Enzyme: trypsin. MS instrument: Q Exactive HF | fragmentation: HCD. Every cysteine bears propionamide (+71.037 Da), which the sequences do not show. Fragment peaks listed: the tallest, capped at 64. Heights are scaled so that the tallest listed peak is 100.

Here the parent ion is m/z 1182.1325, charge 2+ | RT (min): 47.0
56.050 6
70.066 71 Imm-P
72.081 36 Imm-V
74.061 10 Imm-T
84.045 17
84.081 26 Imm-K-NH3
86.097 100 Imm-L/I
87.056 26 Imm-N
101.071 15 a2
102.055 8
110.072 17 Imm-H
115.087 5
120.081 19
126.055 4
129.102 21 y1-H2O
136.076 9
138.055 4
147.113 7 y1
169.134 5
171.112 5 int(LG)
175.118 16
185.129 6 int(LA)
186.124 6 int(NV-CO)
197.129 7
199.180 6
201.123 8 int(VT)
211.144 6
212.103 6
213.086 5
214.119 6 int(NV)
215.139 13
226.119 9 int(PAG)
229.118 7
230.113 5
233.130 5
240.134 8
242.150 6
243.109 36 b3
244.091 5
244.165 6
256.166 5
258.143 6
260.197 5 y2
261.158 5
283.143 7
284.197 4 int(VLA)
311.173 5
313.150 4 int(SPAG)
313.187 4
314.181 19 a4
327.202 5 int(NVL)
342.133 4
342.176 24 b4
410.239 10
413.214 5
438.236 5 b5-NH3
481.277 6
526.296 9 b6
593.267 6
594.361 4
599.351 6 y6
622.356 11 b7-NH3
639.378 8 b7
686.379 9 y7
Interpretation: GANVLALLGDSVTTDHISPAGNIK - 90%
Calculated monoisotopic mass: 2362.2492 Da; Error: +0.5 ppm; Intensity explained: 68%; Cleavages seen: 8 of 23; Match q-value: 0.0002; Observed mass: 2362.250 Da